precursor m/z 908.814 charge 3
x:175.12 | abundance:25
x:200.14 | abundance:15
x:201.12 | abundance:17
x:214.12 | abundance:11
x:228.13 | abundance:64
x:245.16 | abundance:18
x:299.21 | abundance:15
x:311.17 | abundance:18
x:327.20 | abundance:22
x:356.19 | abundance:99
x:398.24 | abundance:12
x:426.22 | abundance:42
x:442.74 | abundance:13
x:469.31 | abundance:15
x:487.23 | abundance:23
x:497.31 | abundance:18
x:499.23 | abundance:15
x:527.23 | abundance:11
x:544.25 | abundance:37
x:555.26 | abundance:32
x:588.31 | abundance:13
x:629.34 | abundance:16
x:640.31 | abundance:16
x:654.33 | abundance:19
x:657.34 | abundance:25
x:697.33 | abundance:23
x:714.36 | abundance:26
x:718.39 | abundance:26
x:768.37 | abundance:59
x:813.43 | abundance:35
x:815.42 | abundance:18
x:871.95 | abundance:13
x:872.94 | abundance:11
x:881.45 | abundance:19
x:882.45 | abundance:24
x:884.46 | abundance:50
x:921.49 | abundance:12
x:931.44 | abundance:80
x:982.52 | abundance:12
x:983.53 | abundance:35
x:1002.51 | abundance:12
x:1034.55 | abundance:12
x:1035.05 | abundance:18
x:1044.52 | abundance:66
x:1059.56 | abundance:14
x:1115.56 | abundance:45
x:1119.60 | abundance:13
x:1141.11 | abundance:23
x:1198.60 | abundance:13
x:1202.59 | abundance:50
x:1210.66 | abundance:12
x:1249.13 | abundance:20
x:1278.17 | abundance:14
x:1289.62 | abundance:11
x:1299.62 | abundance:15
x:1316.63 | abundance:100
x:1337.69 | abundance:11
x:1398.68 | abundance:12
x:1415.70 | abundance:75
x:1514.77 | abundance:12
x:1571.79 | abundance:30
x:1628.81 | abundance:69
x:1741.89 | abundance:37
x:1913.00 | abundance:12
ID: [+57.0215]-IGQMGLGVAVLGGVVNSALYNVEGGHR
Reliability: 0.70
Competing matches: nothing close
Neutral mass: 2723.420 Da
Fragment assignments:
  1316.63 y12
  356.19 b3
  931.44 y8
  1415.70 y13
  1628.81 y16
  1044.52 y9
  228.13 b2
  768.37 y7
  884.46 b9
  1202.59 y11
  1115.56 y10
  426.22 y4
  544.25 b5
  1741.89 y17
  813.43 b8
  983.53 b10
  555.26 y5
  1571.79 y15
  714.36 b7
  657.34 b6
  175.12 y1
  487.23 b4
  697.33 b7-NH3
  327.20 int(GLGV)
  654.33 y6
  1035.05 y21++ M+1
  640.31 b6-NH3
  629.34 a6
  200.14 a2
  1299.62 y12-NH3
  1119.60 y23++
  1398.68 y13-NH3
  1210.66 b13
  1034.55 y21++
  1514.77 y14
  214.12 int(VN)
  527.23 b5-NH3

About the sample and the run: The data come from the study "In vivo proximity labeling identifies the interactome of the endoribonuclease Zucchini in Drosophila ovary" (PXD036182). Species of origin: Drosophila melanogaster. The sample: material: ovary; genotype: transgenic Zucchini-TurboID; treatment: bait: Zucchini-TurboID; extract: streptavidin-enriched biotinylated peptides. Proteins were cut into peptides with trypsin. Acquired on Orbitrap Eclipse with HCD.